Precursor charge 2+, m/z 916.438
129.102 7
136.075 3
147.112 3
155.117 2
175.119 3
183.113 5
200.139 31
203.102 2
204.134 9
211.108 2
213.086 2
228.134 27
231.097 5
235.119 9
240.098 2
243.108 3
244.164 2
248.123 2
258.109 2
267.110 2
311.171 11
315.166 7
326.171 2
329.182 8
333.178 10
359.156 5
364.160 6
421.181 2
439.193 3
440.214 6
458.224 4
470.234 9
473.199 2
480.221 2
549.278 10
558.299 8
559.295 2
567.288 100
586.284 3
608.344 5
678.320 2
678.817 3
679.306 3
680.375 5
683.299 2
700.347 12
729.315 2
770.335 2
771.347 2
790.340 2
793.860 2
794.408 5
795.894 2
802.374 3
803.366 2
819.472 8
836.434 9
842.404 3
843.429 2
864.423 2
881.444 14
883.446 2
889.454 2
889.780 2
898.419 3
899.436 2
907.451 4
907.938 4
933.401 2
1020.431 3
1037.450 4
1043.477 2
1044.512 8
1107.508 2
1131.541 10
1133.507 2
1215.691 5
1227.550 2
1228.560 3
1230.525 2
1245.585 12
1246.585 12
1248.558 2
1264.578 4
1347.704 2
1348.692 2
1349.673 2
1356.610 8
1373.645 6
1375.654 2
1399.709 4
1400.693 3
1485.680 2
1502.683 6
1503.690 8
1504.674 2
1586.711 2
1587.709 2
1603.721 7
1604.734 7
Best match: NLTEQNSYSNIPHEGK selected as M+1 - 90%
Modifications: none; Elemental formula: C77H119N23O29; Calculated mass: 1829.8544 Da; Backbone bonds with an ion: 14 of 15; Precursor neutral mass: 1830.861 Da (M+1 peak); Residues whose order the peaks leave open: N1-L2
What each peak is: 147.112 (y1), 204.134 (y2), 333.178 (y3), 470.234 (y4), 567.288 (y5), 680.375 (y6), 794.408 (y7), 881.444 (y8), 1044.512 (y9), 1131.541 (y10), 1245.585 (y11), 1373.645 (y12), 1502.683 (y13), 1603.721 (y14), 802.374 (y14(2+)), 228.134 (b2), 329.182 (b3), 458.224 (b4), 586.284 (b5), 1037.450 (b9), 1264.578 (b11), 129.102 (y1-H2O), 315.166 (y3-H2O), 549.278 (y5-H2O), 864.423 (y8-NH3), 1228.560 (y11-NH3), 1356.610 (y12-NH3), 678.320 (y12-H2O(2+)), 678.817 (y12-NH3(2+)), 1586.711 (y14-NH3), 793.860 (y14-NH3(2+)), 211.108 (b2-NH3), 311.171 (b3-H2O), 440.214 (b4-H2O), 683.299 (b6-NH3), 770.335 (b7-NH3), 933.401 (b8-NH3), 1020.431 (b9-NH3), 200.139 (a2), 203.102 (TE-CO internal), 213.086 (TE-H2O internal), 231.097 (TE internal), 235.119 (PH internal), 240.098 (EQ-H2O internal), 243.108 (QN internal), 258.109 (EQ internal), 267.110 (HE internal), 359.156 (TEQ internal), 364.160 (PHE internal), 421.181 (PHEG internal), 473.199 (TEQN internal), 136.075 (imm. Y), 1246.585 (y11+i), 1503.690 (y13+i), 1587.709 (y14-NH3+i), 1604.734 (y14+i)

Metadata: The study's record names Homo sapiens and Mus musculus. The proteins had been digested by trypsin. Mass spectrometer used: Q Exactive.